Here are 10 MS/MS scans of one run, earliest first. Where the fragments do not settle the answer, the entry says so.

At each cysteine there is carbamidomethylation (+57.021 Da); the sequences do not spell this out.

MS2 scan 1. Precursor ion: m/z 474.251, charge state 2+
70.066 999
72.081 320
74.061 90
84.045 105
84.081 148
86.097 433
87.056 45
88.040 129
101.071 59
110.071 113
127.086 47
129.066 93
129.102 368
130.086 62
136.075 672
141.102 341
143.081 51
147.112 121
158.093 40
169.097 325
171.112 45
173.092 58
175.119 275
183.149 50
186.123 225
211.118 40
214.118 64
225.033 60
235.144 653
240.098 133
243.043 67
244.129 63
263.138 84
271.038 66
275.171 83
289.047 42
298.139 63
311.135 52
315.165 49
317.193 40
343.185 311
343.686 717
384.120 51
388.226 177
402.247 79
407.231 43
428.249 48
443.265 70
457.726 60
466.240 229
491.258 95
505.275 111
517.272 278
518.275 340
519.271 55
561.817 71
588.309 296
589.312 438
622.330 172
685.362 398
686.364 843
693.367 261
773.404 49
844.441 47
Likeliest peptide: YVPAEAAAR, secure
Monoisotopic mass: 946.4872 Da | Explained intensity: 40% | Species: Amycolatopsis mediterranei
Annotated peaks: P immonium = 70.066 | V immonium = 72.081 | E-H2O immonium = 84.045 | Y immonium = 136.075 | y1-NH3 = 158.093 | y1 = 175.119 | AAA internal = 214.118 | a2 = 235.144 | b2 = 263.138 | PAE internal = 298.139 | y3 = 317.193 | y7++ = 343.185 | y4 = 388.226 | y5 = 517.272 | y6 = 588.309 | y7 = 685.362

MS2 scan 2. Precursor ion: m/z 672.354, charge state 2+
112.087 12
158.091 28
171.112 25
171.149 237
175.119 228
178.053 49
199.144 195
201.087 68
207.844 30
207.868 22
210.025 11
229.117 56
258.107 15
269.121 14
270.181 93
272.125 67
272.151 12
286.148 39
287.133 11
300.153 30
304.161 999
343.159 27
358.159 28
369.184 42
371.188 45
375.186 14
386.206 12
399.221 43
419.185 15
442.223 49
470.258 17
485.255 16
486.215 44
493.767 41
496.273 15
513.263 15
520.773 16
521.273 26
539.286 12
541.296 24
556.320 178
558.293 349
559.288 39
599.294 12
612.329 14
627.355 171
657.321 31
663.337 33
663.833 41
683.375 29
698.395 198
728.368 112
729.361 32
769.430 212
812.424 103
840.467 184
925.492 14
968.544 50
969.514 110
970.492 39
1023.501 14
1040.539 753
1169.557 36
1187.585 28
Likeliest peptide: LDEQIAVRDER, probable
Monoisotopic mass: 1342.6841 Da | Explained intensity: 61% | Species: Amycolatopsis mediterranei
Annotated peaks: R-NH3 immonium = 112.087 | y1-NH3 = 158.091 | AV internal = 171.112 | y1 = 175.119 | b2 = 229.117 | EQ internal = 258.107 | y2-H2O = 286.148 | y2-NH3 = 287.133 | y2 = 304.161 | b3 = 358.159 | EQI internal = 371.188 | y3 = 419.185 | y8-NH3++ = 485.255 | b4 = 486.215 | y8++ = 493.767 | b9++ = 520.773 | y9++ = 558.293 | b5 = 599.294 | y5-NH3 = 657.321 | p-H2O++ = 663.337 | p-NH3++ = 663.833 | y6-NH3 = 728.368 | y7-H2O = 840.467 | b8 = 925.492 | y8-H2O = 968.544 | y8-NH3 = 969.514 | b9-NH3 = 1023.501 | b9 = 1040.539 | b10 = 1169.557

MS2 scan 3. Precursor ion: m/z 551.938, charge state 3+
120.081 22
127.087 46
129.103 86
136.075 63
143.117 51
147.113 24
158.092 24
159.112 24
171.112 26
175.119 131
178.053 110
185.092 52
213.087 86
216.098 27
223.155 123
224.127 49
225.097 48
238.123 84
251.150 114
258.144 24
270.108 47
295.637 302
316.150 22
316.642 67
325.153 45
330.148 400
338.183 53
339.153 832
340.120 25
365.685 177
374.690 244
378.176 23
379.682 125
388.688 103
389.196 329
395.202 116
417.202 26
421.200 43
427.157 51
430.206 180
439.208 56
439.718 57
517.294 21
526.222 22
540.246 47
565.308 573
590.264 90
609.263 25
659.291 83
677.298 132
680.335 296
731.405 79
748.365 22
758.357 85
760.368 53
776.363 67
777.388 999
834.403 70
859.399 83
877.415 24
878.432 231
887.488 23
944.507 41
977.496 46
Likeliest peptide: HISHDSVTPDGLGYR, secure
Monoisotopic mass: 1652.7907 Da | Explained intensity: 82% | Species: Amycolatopsis mediterranei
Annotated peaks: Y immonium = 136.075 | GL-CO internal = 143.117 | y1-NH3 = 158.092 | GL internal = 171.112 | y1 = 175.119 | PD-CO internal = 185.092 | PD internal = 213.087 | a2 = 223.155 | SH internal = 225.097 | b4++ = 238.123 | b2 = 251.150 | PDG internal = 270.108 | b5++ = 295.637 | b6-H2O++ = 330.148 | b3 = 338.183 | b6++ = 339.153 | y3-NH3 = 378.176 | b7-H2O++ = 379.682 | b7++ = 388.688 | y7++ = 389.196 | y3 = 395.202 | SHDS internal = 427.157 | b8-H2O++ = 430.206 | b8++ = 439.208 | y8++ = 439.718 | y5 = 565.308 | b5 = 590.264 | b6-H2O = 659.291 | b6 = 677.298 | y6 = 680.335 | b7-H2O = 758.357 | y7-NH3 = 760.368 | b7 = 776.363 | y7 = 777.388 | b8-H2O = 859.399 | b8 = 877.415 | y8 = 878.432 | y9 = 977.496

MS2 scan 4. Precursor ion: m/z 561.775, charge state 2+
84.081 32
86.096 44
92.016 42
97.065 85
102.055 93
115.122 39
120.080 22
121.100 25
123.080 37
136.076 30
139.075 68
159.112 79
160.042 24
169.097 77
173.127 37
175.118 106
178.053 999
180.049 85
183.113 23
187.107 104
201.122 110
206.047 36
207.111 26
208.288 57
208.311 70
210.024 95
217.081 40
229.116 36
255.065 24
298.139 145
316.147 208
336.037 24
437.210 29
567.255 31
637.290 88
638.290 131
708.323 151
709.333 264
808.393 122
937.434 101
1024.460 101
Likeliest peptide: VSEVAAEFDR, secure
Monoisotopic mass: 1121.5353 Da | Explained intensity: 28% | Species: Amycolatopsis mediterranei
Annotated peaks: E immonium = 102.055 | F immonium = 120.080 | a2 = 159.112 | b2-H2O = 169.097 | y1 = 175.118 | b2 = 187.107 | b3-H2O = 298.139 | b3 = 316.147 | y3 = 437.210 | y5 = 637.290 | y6 = 708.323

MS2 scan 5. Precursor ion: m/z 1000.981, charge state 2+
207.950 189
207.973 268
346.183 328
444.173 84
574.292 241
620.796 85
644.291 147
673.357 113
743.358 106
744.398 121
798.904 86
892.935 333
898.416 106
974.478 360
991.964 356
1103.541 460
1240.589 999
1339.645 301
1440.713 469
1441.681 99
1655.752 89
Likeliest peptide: TDSTGVTVHETEAVIDNGR, secure
Monoisotopic mass: 1999.9447 Da | Explained intensity: 90% | Species: Amycolatopsis mediterranei
Annotated peaks: y3 = 346.183 | b5-H2O = 444.173 | y5 = 574.292 | y11++ = 620.796 | b7-H2O = 644.291 | y6 = 673.357 | b8-H2O = 743.358 | y7 = 744.398 | y15++ = 798.904 | y17++ = 892.935 | b9 = 898.416 | y9 = 974.478 | p-H2O++ = 991.964 | y10 = 1103.541 | y11 = 1240.589 | y12 = 1339.645 | y13 = 1440.713 | b16 = 1655.752

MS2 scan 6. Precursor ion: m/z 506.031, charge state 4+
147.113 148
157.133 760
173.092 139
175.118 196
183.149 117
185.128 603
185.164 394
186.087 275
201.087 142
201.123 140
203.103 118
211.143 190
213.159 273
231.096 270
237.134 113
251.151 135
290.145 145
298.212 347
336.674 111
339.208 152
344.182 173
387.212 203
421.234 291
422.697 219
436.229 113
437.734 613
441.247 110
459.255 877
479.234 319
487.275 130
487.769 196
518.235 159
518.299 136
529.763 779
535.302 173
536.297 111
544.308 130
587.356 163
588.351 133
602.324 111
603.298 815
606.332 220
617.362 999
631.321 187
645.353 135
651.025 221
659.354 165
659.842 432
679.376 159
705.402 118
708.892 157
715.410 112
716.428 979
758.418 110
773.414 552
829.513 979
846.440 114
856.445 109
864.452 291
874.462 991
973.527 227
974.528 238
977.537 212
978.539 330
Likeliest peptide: AGQLHVVTELVTGEKPNTK, probable
Monoisotopic mass: 2020.0953 Da | Explained intensity: 28% | Species: Amycolatopsis mediterranei
Annotated peaks: y1 = 147.113 | y3-NH3++ = 173.092 | TEL internal = 344.182 | y7++ = 387.212 | GQLH internal = 436.229 | y8++ = 437.734 | y4-H2O = 441.247 | y4 = 459.255 | y10-NH3++ = 535.302 | y5 = 587.356 | b6 = 606.332 | b7 = 705.402 | y7 = 773.414 | y8-H2O = 856.445 | y8 = 874.462 | y9 = 973.527 | y9 13C = 974.528

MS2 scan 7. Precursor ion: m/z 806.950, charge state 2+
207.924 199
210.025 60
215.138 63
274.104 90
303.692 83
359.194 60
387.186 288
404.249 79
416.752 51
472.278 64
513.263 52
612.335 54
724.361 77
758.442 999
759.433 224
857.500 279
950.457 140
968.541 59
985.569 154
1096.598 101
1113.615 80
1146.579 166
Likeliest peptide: LTGDIQQVPSAVSAVK, probable
Monoisotopic mass: 1611.8832 Da | Explained intensity: 66% | Species: Amycolatopsis mediterranei
Annotated peaks: b2 = 215.138 | TGD internal = 274.104 | b4 = 387.186 | y4 = 404.249 | PSAVSA internal = 513.263 | y8 = 758.442 | y9 = 857.500 | y10-NH3 = 968.541 | y10 = 985.569 | y11-NH3 = 1096.598 | y11 = 1113.615

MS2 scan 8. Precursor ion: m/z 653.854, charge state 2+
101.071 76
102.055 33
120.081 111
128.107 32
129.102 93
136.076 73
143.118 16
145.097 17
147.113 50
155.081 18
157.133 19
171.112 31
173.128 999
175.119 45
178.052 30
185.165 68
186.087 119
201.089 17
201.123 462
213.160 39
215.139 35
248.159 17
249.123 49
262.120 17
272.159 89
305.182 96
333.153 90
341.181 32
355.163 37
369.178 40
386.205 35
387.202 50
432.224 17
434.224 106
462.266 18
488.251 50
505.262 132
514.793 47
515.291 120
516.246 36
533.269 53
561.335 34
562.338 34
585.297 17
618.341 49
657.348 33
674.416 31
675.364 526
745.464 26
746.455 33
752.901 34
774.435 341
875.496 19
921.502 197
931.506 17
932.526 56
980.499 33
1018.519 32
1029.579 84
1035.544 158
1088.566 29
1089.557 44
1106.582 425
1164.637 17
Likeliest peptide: TVANFVGLAEGTK, secure
Monoisotopic mass: 1305.6929 Da | Explained intensity: 78% | Species: Amycolatopsis mediterranei
Annotated peaks: E immonium = 102.055 | F immonium = 120.081 | y1-H2O = 129.102 | VA-CO internal = 143.118 | y1 = 147.113 | VA internal = 171.112 | a2 = 173.128 | AN internal = 186.087 | AE internal = 201.089 | b2 = 201.123 | y2 = 248.159 | NF internal = 262.120 | b3 = 272.159 | y3 = 305.182 | ANF internal = 333.153 | b4-NH3 = 369.178 | b4 = 386.205 | VANF internal = 432.224 | y4 = 434.224 | y5 = 505.262 | b5-NH3 = 516.246 | b5 = 533.269 | y6 = 618.341 | y7-H2O = 657.348 | y7 = 675.364 | y8 = 774.435 | y9 = 921.502 | y10-NH3 = 1018.519 | y10 = 1035.544 | y11-H2O = 1088.566 | y11-NH3 = 1089.557 | y11 = 1106.582

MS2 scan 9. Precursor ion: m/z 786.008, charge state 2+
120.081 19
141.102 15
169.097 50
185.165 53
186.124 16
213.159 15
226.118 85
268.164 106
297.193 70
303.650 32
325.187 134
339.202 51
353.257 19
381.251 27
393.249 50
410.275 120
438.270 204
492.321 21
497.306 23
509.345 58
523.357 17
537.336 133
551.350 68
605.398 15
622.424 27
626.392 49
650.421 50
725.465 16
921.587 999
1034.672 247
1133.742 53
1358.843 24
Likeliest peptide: VLGPAVIPVVAPLAVR, probable
Monoisotopic mass: 1569.9970 Da | Explained intensity: 88% | Species: Amycolatopsis mediterranei
Annotated peaks: PA-CO internal = 141.102 | PA internal = 169.097 | a2 = 185.165 | b2 = 213.159 | GPA internal = 226.118 | LGP internal = 268.164 | GPAV internal = 325.187 | LGPA internal = 339.202 | PAVI internal = 381.251 | a5 = 410.275 | b5 = 438.270 | a6 = 509.345 | b6 = 537.336 | a7 = 622.424 | y6 = 626.392 | b7 = 650.421 | y7 = 725.465 | y9 = 921.587 | y10 = 1034.672 | y11 = 1133.742 | y14 = 1358.843

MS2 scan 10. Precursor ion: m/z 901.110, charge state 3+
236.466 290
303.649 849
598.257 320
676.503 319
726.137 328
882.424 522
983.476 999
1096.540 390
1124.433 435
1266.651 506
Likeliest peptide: SDRFEEACEVLVGLLTQETTTFR, uncertain
Annotated peaks: y7 = 882.424 | y8 = 983.476 | b9 = 1124.433 | y11 = 1266.651

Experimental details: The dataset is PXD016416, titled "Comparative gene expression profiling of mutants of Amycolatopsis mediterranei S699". The sample was sourced from Amycolatopsis mediterranei S699. Sample conditions: material: cells. Digestion protease: trypsin. What were the spectra measured on? Q Exactive.